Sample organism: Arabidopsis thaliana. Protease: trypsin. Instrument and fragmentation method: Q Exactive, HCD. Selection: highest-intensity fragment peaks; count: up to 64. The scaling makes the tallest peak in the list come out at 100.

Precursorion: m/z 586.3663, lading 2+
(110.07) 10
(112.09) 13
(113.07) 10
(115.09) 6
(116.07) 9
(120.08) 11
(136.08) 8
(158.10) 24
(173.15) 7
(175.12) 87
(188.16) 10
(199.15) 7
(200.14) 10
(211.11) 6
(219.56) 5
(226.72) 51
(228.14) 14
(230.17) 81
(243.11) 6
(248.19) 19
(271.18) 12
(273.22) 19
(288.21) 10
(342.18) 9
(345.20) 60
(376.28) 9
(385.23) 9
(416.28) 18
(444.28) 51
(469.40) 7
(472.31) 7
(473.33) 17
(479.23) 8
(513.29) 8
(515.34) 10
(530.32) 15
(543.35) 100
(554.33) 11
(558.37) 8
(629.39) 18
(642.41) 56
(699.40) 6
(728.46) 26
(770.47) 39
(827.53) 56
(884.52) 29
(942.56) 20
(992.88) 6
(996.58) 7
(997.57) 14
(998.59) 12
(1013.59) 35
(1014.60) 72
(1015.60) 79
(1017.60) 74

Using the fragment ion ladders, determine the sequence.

The precursor m/z of 586.3663 at charge 2+ translates to a neutral mass of 1170.718 Da.

y-ion series, C-terminus onward, starting at 19.018 (water plus a proton):
y1 175.12: +156.10 = R
y2 288.21: +113.09 = L/I
y4 530.32: +242.11 = maybe E + L/I, or N + Q; order not shown
y5 629.39: +99.07 = V
y6 728.46: +99.07 = V
y7 827.53: +99.07 = V
The whole peptide (MH+) lies 344.20 above the last y ion, matching D with the terminal +229.16

b ions in order from the N-terminus, measured from a proton (1.007):
b1 345.20: +344.19 = D with the terminal +229.16
b2 444.28: +99.08 = V
b3 543.35: +99.07 = V
b4 642.41: +99.06 = V
b5 770.47: +128.06 = Q
b6 884.52: +114.05 = N
Beyond the last b ion, up to the whole peptide (MH+, less water): 269.19 = maybe L/I + R; order not shown

Match = [+229.1629]-DVVVQNLR, mass (calc.) = 1170.692 Da. Telling L from I takes more than these masses.

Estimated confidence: 0.99
Matched peaks: 543.35 = b3 | 175.12 = y1 | 230.17 = cleaved tag | 345.20 = b1 | 642.41 = b4 | 827.53 = y7 | 444.28 = b2 | 770.47 = b5 | 884.52 = b6 | 728.46 = y6 | 158.10 = y1-NH3 | 416.28 = a2 | 629.39 = y5 | 530.32 = y4 | 228.14 = int VQ | 112.09 = imm. R-NH3 | 271.18 = y2-NH3 | 288.21 = y2 | 200.14 = int VQ-CO | 342.18 = int VQN | 385.23 = y3-NH3 | 513.29 = y4-NH3 | 199.15 = int VV | 243.11 = int QN